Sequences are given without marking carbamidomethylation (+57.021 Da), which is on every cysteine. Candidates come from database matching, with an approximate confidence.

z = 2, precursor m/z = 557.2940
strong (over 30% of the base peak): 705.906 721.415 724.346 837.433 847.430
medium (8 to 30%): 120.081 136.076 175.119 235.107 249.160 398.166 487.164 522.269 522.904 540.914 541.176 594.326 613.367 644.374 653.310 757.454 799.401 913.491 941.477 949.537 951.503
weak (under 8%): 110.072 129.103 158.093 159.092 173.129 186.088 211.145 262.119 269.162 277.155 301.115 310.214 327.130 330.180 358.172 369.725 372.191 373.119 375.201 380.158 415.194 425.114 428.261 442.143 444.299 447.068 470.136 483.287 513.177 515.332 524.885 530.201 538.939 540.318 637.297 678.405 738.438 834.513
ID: YLLAMFAER
Estimated confidence: 0.99
Molecular formula: C52H80N12O13S | Mass error: +4.1 ppm | Cleavages seen: 6 of 8 | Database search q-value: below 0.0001 | Protein match: Platelet binding protein GspB, putative (BN1205_050950, A0A125YP55) | Position in protein: 827-835 | Precursor neutral mass: 1112.573 Da | Residues whose order the peaks leave open: Y1-L2, A7-E8
Annotation: 120.081 is imm(F); 136.076 is imm(Y); 158.093 is y1-NH3; 175.119 is y1; 249.160 is a2; 277.155 is b2; 358.172 is y3-NH3; 375.201 is y3; 522.269 is y4; 653.310 is y5; 724.346 is y6; 837.433 is y7

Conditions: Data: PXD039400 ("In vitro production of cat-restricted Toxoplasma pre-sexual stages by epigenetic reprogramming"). Organisms in this study: Homo sapiens and Toxoplasma gondii RH. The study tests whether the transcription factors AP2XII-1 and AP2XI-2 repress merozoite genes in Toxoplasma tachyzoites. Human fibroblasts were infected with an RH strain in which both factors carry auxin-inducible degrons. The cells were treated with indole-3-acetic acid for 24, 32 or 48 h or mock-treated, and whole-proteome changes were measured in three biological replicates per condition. Experimental condition: strain: RH AP2XII-1 mAID / AP2XI-2 mAID; material: infected human foreskin fibroblast cells; genotype: AP2XII-1 and AP2XI-2 conditional double knockdown (auxin-inducible degron); treatment: indole-3-acetic acid (AP2 depletion); time: 48 h; medium: DMEM with 10% fetal bovine serum. Protease: trypsin. MS instrument: Q Exactive HF.